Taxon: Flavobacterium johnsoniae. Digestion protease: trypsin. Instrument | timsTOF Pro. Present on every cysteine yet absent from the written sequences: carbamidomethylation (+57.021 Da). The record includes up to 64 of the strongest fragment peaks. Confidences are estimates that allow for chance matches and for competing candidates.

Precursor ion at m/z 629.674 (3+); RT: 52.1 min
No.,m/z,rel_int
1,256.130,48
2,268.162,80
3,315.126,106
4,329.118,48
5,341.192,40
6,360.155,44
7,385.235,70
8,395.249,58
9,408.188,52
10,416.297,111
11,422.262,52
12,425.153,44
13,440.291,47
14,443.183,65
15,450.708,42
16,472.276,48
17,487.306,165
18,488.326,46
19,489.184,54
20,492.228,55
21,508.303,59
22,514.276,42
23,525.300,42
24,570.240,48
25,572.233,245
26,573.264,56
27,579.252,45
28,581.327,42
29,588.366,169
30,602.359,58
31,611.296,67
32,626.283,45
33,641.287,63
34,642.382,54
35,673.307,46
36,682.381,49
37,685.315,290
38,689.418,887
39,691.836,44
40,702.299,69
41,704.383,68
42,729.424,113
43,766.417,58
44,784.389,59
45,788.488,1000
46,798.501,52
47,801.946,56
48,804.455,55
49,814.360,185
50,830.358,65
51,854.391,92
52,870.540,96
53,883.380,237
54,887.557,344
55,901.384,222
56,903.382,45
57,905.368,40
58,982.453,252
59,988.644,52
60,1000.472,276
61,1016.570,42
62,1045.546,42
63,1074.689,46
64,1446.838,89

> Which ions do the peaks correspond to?
315.13,b4
443.18,b5
572.23,b6
588.37,y6
685.32,b7
689.42,y7
788.49,y8
814.36,b8
870.54,y9-NH3
883.38,b9-H2O
887.56,y9
901.38,b9
982.45,b10-H2O
1000.47,b10

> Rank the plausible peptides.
{"AGDAQELESVVVTTALGVK": "99%"}

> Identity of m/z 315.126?
m/z 315.126 corresponds to b4, i.e. the first 4 residues (AGDA), charge 1+.

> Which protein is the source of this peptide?
SusC-like TonB-dependent receptor (Fjoh_0403, A5FMY7), residues 95 to 113.

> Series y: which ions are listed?
y6, y7, y8 and y9.

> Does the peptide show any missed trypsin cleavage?
Missed cleavages: none.